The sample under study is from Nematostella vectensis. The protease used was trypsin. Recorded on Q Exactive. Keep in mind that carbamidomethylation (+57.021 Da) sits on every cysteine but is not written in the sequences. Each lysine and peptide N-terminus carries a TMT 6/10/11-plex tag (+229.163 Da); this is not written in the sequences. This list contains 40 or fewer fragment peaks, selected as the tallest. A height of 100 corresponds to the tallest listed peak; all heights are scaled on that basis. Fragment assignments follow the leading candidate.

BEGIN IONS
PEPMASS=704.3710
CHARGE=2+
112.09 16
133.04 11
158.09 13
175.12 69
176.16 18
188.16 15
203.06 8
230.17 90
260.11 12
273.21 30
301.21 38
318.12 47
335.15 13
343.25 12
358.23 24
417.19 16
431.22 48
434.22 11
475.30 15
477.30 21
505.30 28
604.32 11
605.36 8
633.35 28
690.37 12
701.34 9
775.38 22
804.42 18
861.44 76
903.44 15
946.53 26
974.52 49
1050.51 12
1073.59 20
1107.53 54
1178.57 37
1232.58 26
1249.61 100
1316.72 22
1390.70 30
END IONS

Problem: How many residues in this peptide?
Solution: Residue count: 11.

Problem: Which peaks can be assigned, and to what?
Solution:
112.09 immonium R-NH3
133.04 immonium C(cam)
158.09 y1-NH3
175.12 y1
230.17 intact tag
260.11 int(VC)
273.21 a1
301.21 b1
318.12 y2-NH3
335.15 y2
358.23 b2
417.19 y3-NH3
434.22 y3
477.30 a3
505.30 b3
604.32 y5
605.36 a4
633.35 b4
690.37 b5
701.34 y6-NH3
775.38 y7
804.42 b6
861.44 b7
903.44 y8
946.53 a8
974.52 b8
1050.51 y9
1073.59 b9
1107.53 y10

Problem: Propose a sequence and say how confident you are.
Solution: AGFQGNGIVCR
Estimated confidence: 99%

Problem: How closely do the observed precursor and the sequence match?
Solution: From the calculated m/z, 704.3719, an error of -1.2 ppm follows.

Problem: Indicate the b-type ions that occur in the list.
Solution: b1, b2, b3, b4, b5, b6, b7, b8 and b9.